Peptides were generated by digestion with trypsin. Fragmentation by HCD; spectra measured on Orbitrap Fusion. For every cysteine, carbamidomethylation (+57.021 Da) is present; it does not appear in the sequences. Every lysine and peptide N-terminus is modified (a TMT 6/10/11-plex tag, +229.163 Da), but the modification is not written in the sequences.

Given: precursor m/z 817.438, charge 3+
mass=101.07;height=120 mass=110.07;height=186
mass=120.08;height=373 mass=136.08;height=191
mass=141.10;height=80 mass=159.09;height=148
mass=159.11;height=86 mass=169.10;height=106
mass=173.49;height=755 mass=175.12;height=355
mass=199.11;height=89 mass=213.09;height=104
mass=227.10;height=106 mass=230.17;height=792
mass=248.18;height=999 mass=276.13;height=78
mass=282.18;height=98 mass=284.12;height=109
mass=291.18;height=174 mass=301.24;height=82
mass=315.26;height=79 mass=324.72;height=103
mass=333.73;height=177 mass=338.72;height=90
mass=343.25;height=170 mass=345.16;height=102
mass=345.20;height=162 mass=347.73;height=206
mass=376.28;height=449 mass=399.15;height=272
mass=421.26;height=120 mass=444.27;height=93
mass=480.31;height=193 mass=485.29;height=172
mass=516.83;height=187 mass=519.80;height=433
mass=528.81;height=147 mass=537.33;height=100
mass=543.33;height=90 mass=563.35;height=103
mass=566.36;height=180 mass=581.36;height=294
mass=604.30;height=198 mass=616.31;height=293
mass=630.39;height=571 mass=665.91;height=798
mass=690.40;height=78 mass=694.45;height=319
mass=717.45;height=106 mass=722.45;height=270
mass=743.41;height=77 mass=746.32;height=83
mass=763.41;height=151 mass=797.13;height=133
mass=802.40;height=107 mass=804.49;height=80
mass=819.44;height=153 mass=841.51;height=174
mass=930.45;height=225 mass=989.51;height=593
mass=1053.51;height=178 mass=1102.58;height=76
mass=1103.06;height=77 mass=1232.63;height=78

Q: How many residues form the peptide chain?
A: The peptide is 18 residues long.

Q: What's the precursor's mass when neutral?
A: 2449.292 Da, calculated as (m/z − 1.00728) × 3.

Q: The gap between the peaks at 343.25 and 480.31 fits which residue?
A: The residue matching the gap of 137.06 is histidine (H), residue mass 137.06.

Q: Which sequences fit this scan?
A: LHTIFQSVELPETYQM(ox)LR [secure]

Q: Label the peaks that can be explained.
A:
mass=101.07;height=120[imm(Q)] mass=110.07;height=186[imm(H)]
mass=120.08;height=373[imm(F)] mass=136.08;height=191[imm(Y)]
mass=141.10;height=80[none] mass=159.09;height=148[none]
mass=159.11;height=86[none] mass=169.10;height=106[none]
mass=173.49;height=755[none] mass=175.12;height=355[y(1)]
mass=199.11;height=89[none] mass=213.09;height=104[none]
mass=227.10;height=106[none] mass=230.17;height=792[whole tag]
mass=248.18;height=999[none] mass=276.13;height=78[none]
mass=282.18;height=98[b(3)-H2O++] mass=284.12;height=109[none]
mass=291.18;height=174[b(3)++] mass=301.24;height=82[none]
mass=315.26;height=79[a(1)] mass=324.72;height=103[none]
mass=333.73;height=177[none] mass=338.72;height=90[b(4)-H2O++]
mass=343.25;height=170[b(1)] mass=345.16;height=102[none]
mass=345.20;height=162[none] mass=347.73;height=206[b(4)++]
mass=376.28;height=449[none] mass=399.15;height=272[none]
mass=421.26;height=120[b(5)++] mass=444.27;height=93[none]
mass=480.31;height=193[b(2)] mass=485.29;height=172[b(6)++]
mass=516.83;height=187[none] mass=519.80;height=433[b(7)-H2O++]
mass=528.81;height=147[b(7)++] mass=537.33;height=100[none]
mass=543.33;height=90[none] mass=563.35;height=103[b(3)-H2O]
mass=566.36;height=180[none] mass=581.36;height=294[b(3)]
mass=604.30;height=198[none] mass=616.31;height=293[none]
mass=630.39;height=571[none] mass=665.91;height=798[none]
mass=690.40;height=78[b(10)-H2O++] mass=694.45;height=319[b(4)]
mass=717.45;height=106[none] mass=722.45;height=270[none]
mass=743.41;height=77[none] mass=746.32;height=83[none]
mass=763.41;height=151[y(6)-CH4SO] mass=797.13;height=133[none]
mass=802.40;height=107[none] mass=804.49;height=80[none]
mass=819.44;height=153[none] mass=841.51;height=174[b(5)]
mass=930.45;height=225[none] mass=989.51;height=593[y(8)-CH4SO]
mass=1053.51;height=178[y(8)] mass=1102.58;height=76[y(9)-CH4SO]
mass=1103.06;height=77[none] mass=1232.63;height=78[none]